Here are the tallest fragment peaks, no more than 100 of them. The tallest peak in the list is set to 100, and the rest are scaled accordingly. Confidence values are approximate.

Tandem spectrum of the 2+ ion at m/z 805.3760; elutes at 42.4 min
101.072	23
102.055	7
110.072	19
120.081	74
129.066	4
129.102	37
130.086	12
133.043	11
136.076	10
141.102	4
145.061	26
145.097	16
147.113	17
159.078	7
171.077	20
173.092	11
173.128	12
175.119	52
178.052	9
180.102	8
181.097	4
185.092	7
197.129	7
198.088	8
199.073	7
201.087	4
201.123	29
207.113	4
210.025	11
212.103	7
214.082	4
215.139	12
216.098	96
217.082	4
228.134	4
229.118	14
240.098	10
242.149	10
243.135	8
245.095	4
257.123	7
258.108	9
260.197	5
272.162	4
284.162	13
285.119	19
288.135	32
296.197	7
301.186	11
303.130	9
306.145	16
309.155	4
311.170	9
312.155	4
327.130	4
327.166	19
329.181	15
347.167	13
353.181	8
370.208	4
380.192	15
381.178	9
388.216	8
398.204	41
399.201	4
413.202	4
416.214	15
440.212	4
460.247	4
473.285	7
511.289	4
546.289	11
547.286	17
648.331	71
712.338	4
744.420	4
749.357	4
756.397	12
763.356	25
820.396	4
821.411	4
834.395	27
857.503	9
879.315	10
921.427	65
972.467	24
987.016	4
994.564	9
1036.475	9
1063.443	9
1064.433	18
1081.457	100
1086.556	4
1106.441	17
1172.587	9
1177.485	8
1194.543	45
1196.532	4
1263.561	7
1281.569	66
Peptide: SGALSLC[Carbamidomethyl]SADTSLGDR
Reliability: 0.99
Not ruled out: none
Modified residues: carbamidomethylation on C7
Formula: C63H108N20O27S
Share of listed intensity explained: 55%
Neutral mass: 1608.737 Da
Explained peaks: y1 175.119 | y3 347.167 | y4 460.247 | y5 547.286 | y6 648.331 | y7 763.356 | y8 834.395 | y9 921.427 | y10 1081.457 | y11 1194.543 | y12 1281.569 | b2 145.061 | b3 216.098 | b4 329.181 | b5 416.214 | y10-18 1063.443 | y10-17 1064.433 | y12-18 1263.561 | b3-18 198.088 | b4-18 311.170 | b5-18 398.204 | b6-18 511.289 | a4 301.186 | a5 388.216 | internal GA-28 101.072 | internal GA 129.066 | internal SA 159.078 | internal LS-28 173.128 | internal DT-18 199.073 | internal LS 201.123 | internal DT 217.082 | internal GAL 242.149 | internal ALS 272.162 | imm. C(cam) 133.043

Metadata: Origin (species): Homo sapiens. Experimental condition: material: purified centrosomes; extract: centrosome fraction; method: nanoLC-MS/MS, Q Exactive. Ion dissociation was performed by HCD.